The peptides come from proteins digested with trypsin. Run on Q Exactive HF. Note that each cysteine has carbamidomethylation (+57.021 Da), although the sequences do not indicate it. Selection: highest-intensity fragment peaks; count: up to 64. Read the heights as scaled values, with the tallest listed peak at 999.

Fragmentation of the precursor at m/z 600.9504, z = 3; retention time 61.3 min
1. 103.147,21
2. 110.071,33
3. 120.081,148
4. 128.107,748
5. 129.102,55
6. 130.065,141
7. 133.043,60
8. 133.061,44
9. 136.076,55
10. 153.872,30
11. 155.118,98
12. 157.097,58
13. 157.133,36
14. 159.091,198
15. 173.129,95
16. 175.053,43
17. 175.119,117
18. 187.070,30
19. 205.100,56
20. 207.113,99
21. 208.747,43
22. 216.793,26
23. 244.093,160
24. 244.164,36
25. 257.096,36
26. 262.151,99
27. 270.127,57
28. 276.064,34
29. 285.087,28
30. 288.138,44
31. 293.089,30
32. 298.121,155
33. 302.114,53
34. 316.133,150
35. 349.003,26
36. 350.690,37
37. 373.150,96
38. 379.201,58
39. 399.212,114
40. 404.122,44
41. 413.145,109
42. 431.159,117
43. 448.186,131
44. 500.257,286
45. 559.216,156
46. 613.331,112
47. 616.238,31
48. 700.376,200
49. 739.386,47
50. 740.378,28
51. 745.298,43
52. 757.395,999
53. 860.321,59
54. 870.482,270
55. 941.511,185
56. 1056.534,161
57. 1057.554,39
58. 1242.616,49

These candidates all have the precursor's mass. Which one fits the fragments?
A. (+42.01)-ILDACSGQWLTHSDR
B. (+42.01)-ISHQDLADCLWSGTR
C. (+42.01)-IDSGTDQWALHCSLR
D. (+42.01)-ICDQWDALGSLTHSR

It's D: (+42.01)-ICDQWDALGSLTHSR. The matched b and y ions number 1 for A, 1 for B, 1 for C and 18 for D.

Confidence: 0.90
Peak labels: H immonium at 110.071; a1 at 128.107; C(cam) immonium at 133.043; W immonium at 159.091; y1 at 175.119; internal-DA at 187.070; internal-DQ at 244.093; y2 at 262.151; internal-CD at 276.064; a2 at 288.138; b2-18 at 298.121; internal-WD at 302.114; b2 at 316.133; y6(2+) at 350.690; internal-WDA at 373.150; y7(2+) at 379.201; y3 at 399.212; internal-CDQ at 404.122; b3-18 at 413.145; b3 at 431.159; y4 at 500.257; b4 at 559.216; y5 at 613.331; y6 at 700.376; y7-18 at 739.386; y7-17 at 740.378; b5 at 745.298; y7 at 757.395; b6 at 860.321; y8 at 870.482; y9 at 941.511; y10 at 1056.534; y11 at 1242.616